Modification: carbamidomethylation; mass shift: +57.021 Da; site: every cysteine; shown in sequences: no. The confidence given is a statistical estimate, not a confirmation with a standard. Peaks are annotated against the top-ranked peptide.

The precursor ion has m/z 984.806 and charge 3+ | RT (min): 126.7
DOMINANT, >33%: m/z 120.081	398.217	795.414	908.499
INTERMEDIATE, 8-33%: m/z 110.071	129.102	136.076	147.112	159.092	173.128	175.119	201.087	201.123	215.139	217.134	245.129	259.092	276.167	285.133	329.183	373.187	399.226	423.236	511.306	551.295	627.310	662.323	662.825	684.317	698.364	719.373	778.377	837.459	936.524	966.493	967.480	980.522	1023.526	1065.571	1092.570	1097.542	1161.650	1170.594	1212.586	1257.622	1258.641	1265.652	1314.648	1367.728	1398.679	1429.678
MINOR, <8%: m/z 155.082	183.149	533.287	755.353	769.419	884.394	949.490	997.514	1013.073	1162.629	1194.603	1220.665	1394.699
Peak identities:
| m/z | ion |
|---|---|
| 110.071 | imm(H) |
| 120.081 | imm(F) |
| 155.082 | internal-PG |
| 175.119 | y1 |
| 201.087 | internal-EA |
| 217.134 | internal-PF-CO |
| 245.129 | internal-PF |
| 259.092 | internal-EE |
| 276.167 | y2 |
| 285.133 | b2 |
| 329.183 | internal-GTAV |
| 373.187 | internal-PFQ |
| 398.217 | b3 |
| 423.236 | y3 |
| 511.306 | b4 |
| 533.287 | b10^2 |
| 551.295 | y4 |
| 698.364 | y5 |
| 778.377 | y6-NH3 |
| 795.414 | y6 |
| 837.459 | b8 |
| 908.499 | y7 |
| 936.524 | b9 |
| 1023.526 | y8 |
| 1065.571 | b10 |
| 1170.594 | y9 |
| 1194.603 | b11 |
| 1257.622 | y10 |
| 1265.652 | b12 |
| 1314.648 | y11 |
| 1394.699 | b13 |
| 1429.678 | y12 |
Best candidate: FHLLPGTAVEEAEEDGSFDLPFQFTR [very high, 99%]
Chemical formula: C135H194N32O43
Share of listed intensity explained: 62%
Backbone bonds with an ion: 21 of 25
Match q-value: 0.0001
Protein: Cdc42 effector protein 2 (Cdc42ep2, Q8JZX9)
Location: 62-87

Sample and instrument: The sample material stems from Mus musculus. FASP digestion (TCEP reduction, iodoacetamide alkylation, trypsin/LysC), C18 StageTip desalting; nanoLC on 50 cm C18 column, 150 min gradient, Orbitrap Exploris 480, data-dependent HCD acquisition, label-free quantification. The proteins underwent trypsin digestion. Note that the data were acquired on Orbitrap Exploris 480 with HCD fragmentation.